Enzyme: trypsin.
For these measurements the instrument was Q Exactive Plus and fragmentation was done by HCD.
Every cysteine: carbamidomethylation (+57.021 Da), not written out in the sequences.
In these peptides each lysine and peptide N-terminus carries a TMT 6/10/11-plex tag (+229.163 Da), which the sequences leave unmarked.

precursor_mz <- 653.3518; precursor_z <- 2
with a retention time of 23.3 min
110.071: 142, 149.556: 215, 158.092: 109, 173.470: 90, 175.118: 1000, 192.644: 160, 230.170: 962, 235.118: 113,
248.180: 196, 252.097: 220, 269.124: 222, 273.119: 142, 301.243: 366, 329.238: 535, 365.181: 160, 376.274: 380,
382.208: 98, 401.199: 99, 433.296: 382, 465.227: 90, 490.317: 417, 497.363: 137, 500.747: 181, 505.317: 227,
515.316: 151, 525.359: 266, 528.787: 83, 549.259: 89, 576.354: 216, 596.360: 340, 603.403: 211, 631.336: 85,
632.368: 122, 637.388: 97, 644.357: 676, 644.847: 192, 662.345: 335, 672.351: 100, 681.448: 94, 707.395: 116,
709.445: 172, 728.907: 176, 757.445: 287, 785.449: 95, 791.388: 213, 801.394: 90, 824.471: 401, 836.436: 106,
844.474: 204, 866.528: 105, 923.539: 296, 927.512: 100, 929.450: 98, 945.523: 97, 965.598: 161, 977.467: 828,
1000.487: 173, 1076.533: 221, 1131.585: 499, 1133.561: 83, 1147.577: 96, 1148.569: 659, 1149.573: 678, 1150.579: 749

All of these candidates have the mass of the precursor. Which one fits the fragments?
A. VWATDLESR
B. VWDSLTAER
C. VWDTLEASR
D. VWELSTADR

D: VWELSTADR. Number of matched b and y ions: 6 for A, 6 for B, 7 for C and 12 for D.

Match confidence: very strong, 99%
Fragment ions:
- y(1)-NH3, 158.09
- y(1), 175.12
- whole tag, 230.17
- y(2)-NH3, 273.12
- a(1), 301.24
- b(1), 329.24
- b(2), 515.32
- y(5), 549.26
- b(3), 644.36
- y(6), 662.35
- b(4), 757.45
- y(7), 791.39
- b(5), 844.47
- b(6)-H2O, 927.51
- b(6), 945.52
- y(8), 977.47
- b(8), 1131.59